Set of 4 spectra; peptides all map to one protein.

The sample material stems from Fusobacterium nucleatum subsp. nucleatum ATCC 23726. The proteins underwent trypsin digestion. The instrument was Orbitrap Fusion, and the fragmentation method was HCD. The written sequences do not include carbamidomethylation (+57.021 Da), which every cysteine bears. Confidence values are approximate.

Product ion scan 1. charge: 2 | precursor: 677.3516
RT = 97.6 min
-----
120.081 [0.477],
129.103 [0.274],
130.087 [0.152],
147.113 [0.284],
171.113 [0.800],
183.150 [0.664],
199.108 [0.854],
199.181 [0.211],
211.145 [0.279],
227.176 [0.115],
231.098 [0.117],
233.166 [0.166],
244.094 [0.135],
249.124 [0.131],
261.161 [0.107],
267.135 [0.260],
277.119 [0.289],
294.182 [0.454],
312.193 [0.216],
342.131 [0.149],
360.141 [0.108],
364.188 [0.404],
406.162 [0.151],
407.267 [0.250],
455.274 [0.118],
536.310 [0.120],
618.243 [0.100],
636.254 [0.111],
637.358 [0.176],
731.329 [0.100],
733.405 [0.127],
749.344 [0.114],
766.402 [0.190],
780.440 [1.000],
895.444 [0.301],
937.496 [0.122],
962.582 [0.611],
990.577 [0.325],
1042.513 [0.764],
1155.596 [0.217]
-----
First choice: TPIFEETELFK
Confidence: 99%
Alternatives: n/a
Assignments: 199.108 b2, 171.113 a2, 1042.513 y8, 183.150 internal PI-CO, 120.081 Imm-F, 294.182 y2, 895.444 y7, 277.119 internal FE, 147.113 y1, 211.145 internal PI, 129.103 y1-H2O, 407.267 y3, 1155.596 y9, 312.193 b3, 766.402 y6, 637.358 y5, 233.166 internal IF-CO, 130.087 y1-NH3, 406.162 internal FEE, 342.131 internal EET-H2O, 249.124 internal FE-CO, 536.310 y4, 231.098 internal ET, 360.141 internal EET, 261.161 internal IF

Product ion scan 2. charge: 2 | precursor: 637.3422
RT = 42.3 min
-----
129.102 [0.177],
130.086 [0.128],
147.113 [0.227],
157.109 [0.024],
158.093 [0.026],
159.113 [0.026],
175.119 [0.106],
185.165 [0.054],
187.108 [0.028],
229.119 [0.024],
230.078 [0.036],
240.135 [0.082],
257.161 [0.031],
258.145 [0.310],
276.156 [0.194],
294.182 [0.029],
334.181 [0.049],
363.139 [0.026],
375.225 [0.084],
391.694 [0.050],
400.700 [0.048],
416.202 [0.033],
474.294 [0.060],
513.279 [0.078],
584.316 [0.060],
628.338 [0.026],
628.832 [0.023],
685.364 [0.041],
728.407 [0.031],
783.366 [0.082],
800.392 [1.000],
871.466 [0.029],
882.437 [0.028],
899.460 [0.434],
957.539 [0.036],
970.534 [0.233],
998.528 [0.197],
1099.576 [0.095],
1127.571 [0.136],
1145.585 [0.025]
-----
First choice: RGIGEATDVVEK
Confidence: 99%
Alternatives: n/a
Assignments: 800.392 b8, 899.460 b9, 258.145 y2-H2O, 970.534 a10, 147.113 y1, 998.528 b10, 276.156 y2, 129.102 y1-H2O, 1127.571 b11, 130.086 y1-NH3, 1099.576 a11, 375.225 y3, 783.366 b8-NH3, 513.279 b5, 474.294 y4, 584.316 b6, 391.694 b8-H2O^2, 334.181 b7-H2O^2, 400.700 b8^2, 685.364 b7, 871.466 a9, 882.437 b9-NH3, 628.338 p-H2O^2, 229.119 internal VE, 628.832 p-NH3^2

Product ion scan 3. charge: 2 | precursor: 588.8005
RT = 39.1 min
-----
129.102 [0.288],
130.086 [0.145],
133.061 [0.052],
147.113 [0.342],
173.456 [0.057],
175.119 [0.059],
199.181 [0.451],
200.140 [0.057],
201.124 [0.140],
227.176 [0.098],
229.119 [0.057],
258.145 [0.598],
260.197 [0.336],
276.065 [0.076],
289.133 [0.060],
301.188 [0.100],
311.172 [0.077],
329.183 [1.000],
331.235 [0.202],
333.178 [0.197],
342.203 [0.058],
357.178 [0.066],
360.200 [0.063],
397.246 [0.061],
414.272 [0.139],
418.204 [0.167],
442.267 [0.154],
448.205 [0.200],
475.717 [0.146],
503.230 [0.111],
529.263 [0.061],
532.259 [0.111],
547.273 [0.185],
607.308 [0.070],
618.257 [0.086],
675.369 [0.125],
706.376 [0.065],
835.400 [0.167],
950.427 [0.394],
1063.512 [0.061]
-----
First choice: LLDCKVDGEK
Confidence: 99%
Alternatives: n/a
Assignments: 329.183 y6-H2O^2, 258.145 y2-H2O, 199.181 a2, 950.427 y8, 147.113 y1, 129.102 y1-H2O, 448.205 y4, 333.178 y3, 547.273 y5, 835.400 y7, 418.204 y7^2, 475.717 y8^2, 130.086 y1-NH3, 201.124 internal LD-CO, 675.369 y6, 532.259 y9^2, 503.230 internal DCKV, 227.176 b2, 276.065 internal DC, 529.263 y5-H2O, 1063.512 y9, 289.133 internal CK, 342.203 b3, 229.119 internal LD

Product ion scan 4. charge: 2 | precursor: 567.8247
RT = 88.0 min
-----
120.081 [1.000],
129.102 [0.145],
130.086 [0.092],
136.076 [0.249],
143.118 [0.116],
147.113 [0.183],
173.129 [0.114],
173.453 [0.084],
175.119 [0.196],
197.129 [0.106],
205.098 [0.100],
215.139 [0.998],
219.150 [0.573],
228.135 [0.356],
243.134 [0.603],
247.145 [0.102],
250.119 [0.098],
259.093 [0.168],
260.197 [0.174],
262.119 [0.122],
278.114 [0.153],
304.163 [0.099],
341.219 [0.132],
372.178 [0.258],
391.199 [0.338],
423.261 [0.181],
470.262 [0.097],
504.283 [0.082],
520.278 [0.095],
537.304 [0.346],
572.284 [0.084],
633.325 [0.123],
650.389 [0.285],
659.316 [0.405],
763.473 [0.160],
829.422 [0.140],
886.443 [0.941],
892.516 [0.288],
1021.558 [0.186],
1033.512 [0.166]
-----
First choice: IEEIINYIK
Confidence: 99%
Alternatives: n/a
Assignments: 215.139 a2, 243.134 b2, 228.135 internal IN, 537.304 y4, 391.199 internal INY, 892.516 y7, 650.389 y5, 372.178 b3, 136.076 Imm-Y, 1021.558 y8, 147.113 y1, 423.261 y3, 260.197 y2, 259.093 internal EE, 763.473 y6, 278.114 internal NY, 129.102 y1-H2O, 341.219 internal IIN, 250.119 internal NY-CO, 470.262 internal EIIN, 520.278 y4-NH3, 130.086 y1-NH3, 504.283 internal IINY
Likely co-fragmented peptide: VFGGISFYSR (2+), giving 175.119 y1, 247.145 b2, 572.284 y4, 659.316 y5, 829.422 y7, 886.443 y8, 1033.512 y9

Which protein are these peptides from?
Histidine--tRNA ligase (hisS, Q8RGJ5).

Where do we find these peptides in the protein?
TPIFEETELFK (42-52), RGIGEATDVVEK (53-64), LLDCKVDGEK (206-215), IEEIINYIK (405-413).

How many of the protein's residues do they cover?
42 of its 413 residues (10%).